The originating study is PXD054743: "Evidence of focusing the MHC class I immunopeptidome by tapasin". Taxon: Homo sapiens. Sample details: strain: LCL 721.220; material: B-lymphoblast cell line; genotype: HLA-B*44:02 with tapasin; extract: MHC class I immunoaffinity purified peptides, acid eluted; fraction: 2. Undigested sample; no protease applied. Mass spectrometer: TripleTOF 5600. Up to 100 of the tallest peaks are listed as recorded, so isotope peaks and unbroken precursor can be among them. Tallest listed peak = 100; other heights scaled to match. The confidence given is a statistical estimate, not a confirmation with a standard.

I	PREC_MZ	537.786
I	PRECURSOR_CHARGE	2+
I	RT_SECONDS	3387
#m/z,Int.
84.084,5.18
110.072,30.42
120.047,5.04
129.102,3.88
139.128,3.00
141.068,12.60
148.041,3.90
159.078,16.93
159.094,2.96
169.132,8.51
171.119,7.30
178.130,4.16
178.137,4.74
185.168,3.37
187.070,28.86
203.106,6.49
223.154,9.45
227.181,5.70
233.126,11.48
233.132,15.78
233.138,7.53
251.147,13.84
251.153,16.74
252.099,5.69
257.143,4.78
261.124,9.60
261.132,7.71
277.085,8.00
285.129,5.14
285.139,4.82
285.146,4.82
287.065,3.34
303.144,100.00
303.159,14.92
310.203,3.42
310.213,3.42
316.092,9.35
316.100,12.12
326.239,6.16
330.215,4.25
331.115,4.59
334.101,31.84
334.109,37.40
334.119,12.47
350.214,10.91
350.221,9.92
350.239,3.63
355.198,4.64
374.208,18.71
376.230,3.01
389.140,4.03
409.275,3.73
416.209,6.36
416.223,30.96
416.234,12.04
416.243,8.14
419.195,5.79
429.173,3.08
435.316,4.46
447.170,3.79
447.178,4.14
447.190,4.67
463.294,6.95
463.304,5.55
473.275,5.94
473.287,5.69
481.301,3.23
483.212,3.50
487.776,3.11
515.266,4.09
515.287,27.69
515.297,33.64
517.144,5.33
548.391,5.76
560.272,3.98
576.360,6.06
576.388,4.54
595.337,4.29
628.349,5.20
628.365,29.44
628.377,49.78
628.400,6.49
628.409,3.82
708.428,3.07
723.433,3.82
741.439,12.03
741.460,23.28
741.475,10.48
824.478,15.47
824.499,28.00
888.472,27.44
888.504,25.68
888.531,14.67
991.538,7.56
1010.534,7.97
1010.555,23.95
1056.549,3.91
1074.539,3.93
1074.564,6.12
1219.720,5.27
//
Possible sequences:
1. GEM(ox)IIVLHF (99%)
Modifications: oxidation on M3; Calculated mass: 1073.5580 Da; Backbone bonds with an ion: 6 of 8; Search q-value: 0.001; Taxon: Homo sapiens; Stretches of unproven order: G1-E2, H8-F9
Annotation: immonium H = 110.072, a2 = 159.078, b2 = 187.070, y2 = 303.144, b3-H2O = 316.100, b3 = 334.109, int M(ox)II = 374.208, y3 = 416.234, a4 = 419.195, b4-H2O = 429.173, b4 = 447.190, int IVLH = 463.304, int M(ox)IIV = 473.275, y4 = 515.297, b5 = 560.272, y5 = 628.377, b7-CH4SO = 708.428, y6 = 741.460, y7-CH4SO = 824.499, y7 = 888.504, precursor = 1074.564